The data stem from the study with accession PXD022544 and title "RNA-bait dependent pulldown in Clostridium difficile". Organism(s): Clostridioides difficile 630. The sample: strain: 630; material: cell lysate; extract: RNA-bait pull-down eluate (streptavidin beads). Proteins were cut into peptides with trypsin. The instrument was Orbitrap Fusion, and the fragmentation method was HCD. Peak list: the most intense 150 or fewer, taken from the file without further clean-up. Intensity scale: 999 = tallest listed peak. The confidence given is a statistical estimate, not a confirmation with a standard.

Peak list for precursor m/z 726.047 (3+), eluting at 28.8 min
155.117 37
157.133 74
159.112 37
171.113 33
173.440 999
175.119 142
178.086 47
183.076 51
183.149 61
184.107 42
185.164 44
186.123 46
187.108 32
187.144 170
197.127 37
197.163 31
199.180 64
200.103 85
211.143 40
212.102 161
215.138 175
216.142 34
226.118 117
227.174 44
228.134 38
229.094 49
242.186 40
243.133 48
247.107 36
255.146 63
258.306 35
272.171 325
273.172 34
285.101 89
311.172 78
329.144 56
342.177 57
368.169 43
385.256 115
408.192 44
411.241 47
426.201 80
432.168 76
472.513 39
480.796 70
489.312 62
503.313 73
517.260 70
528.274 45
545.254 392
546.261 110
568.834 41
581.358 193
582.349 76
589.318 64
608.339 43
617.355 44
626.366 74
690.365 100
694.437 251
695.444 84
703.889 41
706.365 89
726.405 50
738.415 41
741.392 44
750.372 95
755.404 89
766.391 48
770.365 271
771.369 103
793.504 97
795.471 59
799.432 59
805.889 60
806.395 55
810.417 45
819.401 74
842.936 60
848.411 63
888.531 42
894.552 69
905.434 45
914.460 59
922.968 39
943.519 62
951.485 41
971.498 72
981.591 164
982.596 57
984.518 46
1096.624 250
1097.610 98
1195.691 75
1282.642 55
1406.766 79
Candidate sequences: {"HM[Oxidation]FIPQPNVDSTVIGLHVR": "high"}
Modifications: oxidation on M2
Elemental formula: C97H154N28O27S
Share of listed intensity explained: 36%
Bonds covered: 13 of 18
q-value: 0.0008
From protein: Ribosomal RNA small subunit methyltransferase A (rsmA, Q181C1)
Taxon: Clostridioides difficile
Neutral mass: 2175.119 Da
Marked peaks: y1+ = 175.12, y3+ = 411.24, y5+ = 581.36, y6+ = 694.44, y7+ = 793.50, y8+ = 894.55, y9+ = 981.59, y10+ = 1096.62, y11+ = 1195.69, y13+ = 1406.77, y13++ = 703.89, b2+ = 285.10, b3+ = 432.17, b4+ = 545.25, b6+ = 770.37, b3-CH4SO+ = 368.17, b6-CH4SO+ = 706.37, a4+ = 517.26, internal-PNV = 311.17, internal-NVD = 329.14, internal-M[Oxidation]FI = 408.19, internal-PNVD = 426.20, b4+ M+1 = 546.26, y6+ M+1 = 695.44, b6+ M+1 = 771.37, y9+ M+1 = 982.60